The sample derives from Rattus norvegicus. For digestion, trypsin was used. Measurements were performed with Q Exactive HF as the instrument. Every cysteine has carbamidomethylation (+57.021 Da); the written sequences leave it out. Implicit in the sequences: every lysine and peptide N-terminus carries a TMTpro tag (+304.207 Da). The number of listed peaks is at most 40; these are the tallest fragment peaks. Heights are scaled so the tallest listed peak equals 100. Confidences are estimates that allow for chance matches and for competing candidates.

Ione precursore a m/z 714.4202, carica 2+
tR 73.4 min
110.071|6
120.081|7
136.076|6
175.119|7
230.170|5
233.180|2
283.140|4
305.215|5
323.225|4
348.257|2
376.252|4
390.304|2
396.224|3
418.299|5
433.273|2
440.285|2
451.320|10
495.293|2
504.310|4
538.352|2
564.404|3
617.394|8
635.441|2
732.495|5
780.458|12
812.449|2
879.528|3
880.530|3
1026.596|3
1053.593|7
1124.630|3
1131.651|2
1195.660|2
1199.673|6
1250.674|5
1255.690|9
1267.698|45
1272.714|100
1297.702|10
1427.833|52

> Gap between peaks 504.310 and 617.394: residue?
The gap amounts to 113.084; the matching residue is leucine or isoleucine (L/I) at residue mass 113.084.

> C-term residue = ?
Residue: arginine (R).

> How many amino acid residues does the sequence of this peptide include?
The peptide has 10 residues.

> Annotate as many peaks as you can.
y_1+ +R	175.119
b_1+ +A	376.252
b_2+ +G	433.273
b_3+ +A	504.310
b_4+ +I	617.394
b_5+ +Y	780.458
b_6+ +V	879.528
b_7+ +F	1026.596
a_1+	348.257
parent+	1427.833
immonium F	120.081
immonium Y	136.076
tag ion	305.215
b_6+ isotope	880.530

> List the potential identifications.
AGAIYVFQVR 99%

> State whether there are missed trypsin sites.
Zero missed sites.

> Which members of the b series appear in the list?
b1, b2, b3, b4, b5, b6 and b7.